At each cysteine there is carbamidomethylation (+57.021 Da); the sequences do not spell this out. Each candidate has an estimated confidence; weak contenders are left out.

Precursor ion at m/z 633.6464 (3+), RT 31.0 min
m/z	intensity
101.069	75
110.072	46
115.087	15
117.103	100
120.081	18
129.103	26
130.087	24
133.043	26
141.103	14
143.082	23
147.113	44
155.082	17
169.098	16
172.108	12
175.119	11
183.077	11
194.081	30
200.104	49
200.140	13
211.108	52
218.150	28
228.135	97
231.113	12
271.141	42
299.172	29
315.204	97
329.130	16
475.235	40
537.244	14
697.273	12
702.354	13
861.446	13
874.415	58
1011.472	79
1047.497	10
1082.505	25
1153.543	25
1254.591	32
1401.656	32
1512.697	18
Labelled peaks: y1+ = 147.113, y2+ = 218.150, y3+ = 315.204, y4+ = 475.235, y8+ = 874.415, y9+ = 1011.472, y10+ = 1082.505, y11+ = 1153.543, y12+ = 1254.591, y13+ = 1401.656, b2+ = 228.135, b3+ = 299.172, y1-H2O+ = 129.103, y1-NH3+ = 130.087, y14-NH3+ = 1512.697, b2-NH3+ = 211.108, a2+ = 200.140, AA-CO internal = 115.087, PA-CO internal = 141.103, AA internal = 143.082, PA internal = 169.098, QA-CO internal = 172.108, QA internal = 200.104, QAA internal = 271.141, CPA internal = 329.130, imm(H) = 110.072, imm(F) = 120.081, imm(C(cam)) = 133.043
Likeliest peptide: VQAAQFTAAHGDQVCPAK (confidence 99%)
PTMs: only the fixed ones
Monoisotopic mass: 1897.9105 Da
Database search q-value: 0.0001
Source protein: Alkyl hydroperoxide reductase C (HMPREF9195_01666, A0AA87TEP1)
Protein positions: 153-170
Observed mass: 1897.917 Da
Order not shown by the fragments: V1-Q2, A4-Q5, G11-V14

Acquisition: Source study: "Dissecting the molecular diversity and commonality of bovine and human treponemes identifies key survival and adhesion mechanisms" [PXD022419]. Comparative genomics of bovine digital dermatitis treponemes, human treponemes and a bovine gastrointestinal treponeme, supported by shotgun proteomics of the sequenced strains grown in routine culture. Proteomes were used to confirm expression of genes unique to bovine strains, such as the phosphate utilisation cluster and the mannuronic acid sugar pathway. Sample details: organism: Treponema sp. T19; material: cell pellet. Proteins were digested with trypsin. Analysis was carried out on Q Exactive.